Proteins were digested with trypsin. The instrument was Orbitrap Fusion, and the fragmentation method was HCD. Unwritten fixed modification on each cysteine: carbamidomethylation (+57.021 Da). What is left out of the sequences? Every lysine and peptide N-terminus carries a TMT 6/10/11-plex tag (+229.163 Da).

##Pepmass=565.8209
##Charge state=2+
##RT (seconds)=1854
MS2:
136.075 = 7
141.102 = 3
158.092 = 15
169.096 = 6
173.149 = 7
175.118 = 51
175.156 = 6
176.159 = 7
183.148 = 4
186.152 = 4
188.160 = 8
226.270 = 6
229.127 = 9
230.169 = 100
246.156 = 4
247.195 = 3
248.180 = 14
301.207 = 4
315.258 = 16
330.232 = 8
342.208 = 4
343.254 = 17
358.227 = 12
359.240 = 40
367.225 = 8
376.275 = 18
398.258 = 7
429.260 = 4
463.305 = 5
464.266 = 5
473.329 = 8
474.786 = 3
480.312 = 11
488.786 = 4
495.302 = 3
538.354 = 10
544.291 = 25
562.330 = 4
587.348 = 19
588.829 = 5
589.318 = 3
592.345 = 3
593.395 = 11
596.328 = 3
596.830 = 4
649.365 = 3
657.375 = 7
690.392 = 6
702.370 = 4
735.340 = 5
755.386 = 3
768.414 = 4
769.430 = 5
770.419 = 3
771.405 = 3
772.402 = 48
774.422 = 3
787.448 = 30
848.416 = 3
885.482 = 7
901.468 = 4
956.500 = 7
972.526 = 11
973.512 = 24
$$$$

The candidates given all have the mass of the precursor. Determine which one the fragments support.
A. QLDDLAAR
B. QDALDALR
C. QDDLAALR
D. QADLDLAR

Candidate D, QADLDLAR.

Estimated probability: 99%
Fragment assignments: 230.169 -> intact tag; 175.118 -> y1; 772.402 -> b5; 359.240 -> y3; 544.291 -> b3; 587.348 -> y5; 158.092 -> y1-NH3; 358.227 -> b1; 229.127 -> y2-NH3; 330.232 -> a1; 885.482 -> b6; 657.375 -> b4; 246.156 -> y2; 429.260 -> b2; 342.208 -> y3-NH3; 702.370 -> y6